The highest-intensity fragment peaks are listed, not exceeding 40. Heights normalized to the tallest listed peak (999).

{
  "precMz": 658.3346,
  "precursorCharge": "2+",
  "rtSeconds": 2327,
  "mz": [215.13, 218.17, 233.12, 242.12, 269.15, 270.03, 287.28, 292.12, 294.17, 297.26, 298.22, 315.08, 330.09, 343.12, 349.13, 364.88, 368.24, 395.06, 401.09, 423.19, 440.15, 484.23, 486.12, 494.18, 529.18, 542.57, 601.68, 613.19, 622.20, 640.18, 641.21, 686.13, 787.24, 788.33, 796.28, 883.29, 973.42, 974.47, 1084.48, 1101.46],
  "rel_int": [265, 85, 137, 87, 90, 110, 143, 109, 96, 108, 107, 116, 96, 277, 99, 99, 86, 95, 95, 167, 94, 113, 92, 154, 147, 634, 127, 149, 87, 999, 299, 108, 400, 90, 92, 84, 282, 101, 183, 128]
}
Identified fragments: 218.17 -> y2 | 349.13 -> y3 | 486.12 -> y4 | 640.18 -> y6 | 787.24 -> y7 | 973.42 -> y8 | 1101.46 -> y9 | 215.13 -> b2 | 343.12 -> b3 | 529.18 -> b4 | 484.23 -> b8(2+) | 622.20 -> y6-H2O | 1084.48 -> y9-NH3 | 315.08 -> a3 | 641.21 -> y6+i | 788.33 -> y7+i | 974.47 -> y8+i
Leading candidate: TIQWFPGHMAK
Reliability: high
Modified residues: none
Calculated monoisotopic mass: 1314.6543 Da
Precursor mass error: +0.3 ppm
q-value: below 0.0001
Protein match: Ribosome biogenesis GTPase A (rbgA, O31743)
Location: 2-12
Taxon: Bacillus subtilis

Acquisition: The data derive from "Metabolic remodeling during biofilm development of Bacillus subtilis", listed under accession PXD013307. Organism(s): Bacillus subtilis subsp. subtilis NCIB 3610 = ATCC 6051 = DSM 10. Recorded for this sample: strain: NCIB 3610; material: pellicle biofilm cells; time: 32 h. Peptides were produced with trypsin as the protease. The fragments were produced by HCD. Fragment masses are of low resolution, good to about 0.5 m/z.